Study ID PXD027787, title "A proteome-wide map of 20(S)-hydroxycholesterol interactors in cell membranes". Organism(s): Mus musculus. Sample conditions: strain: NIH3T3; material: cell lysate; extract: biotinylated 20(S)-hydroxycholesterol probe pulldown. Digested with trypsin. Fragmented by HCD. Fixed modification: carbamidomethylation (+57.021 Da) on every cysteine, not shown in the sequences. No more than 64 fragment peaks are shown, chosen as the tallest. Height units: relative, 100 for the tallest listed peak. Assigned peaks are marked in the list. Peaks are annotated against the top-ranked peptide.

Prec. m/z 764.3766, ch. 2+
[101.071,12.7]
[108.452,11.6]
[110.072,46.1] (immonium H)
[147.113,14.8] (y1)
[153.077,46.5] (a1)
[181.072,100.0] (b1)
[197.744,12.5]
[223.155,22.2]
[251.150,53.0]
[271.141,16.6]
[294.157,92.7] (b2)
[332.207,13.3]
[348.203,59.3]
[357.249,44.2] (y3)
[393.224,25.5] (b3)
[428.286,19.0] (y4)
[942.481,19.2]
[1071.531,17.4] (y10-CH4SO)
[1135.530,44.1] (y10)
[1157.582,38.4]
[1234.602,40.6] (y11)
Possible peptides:
1. (carb)-HLVESTNEM(ox)APLK (0.85)
Monoisotopic mass: 1526.7399 Da; Mass error: -0.8 ppm; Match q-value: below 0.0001; From protein: UDP-glucose:glycoprotein glucosyltransferase 1 (Uggt1, Q6P5E4); Position in protein: 307-319; Measured neutral mass: 1526.739 Da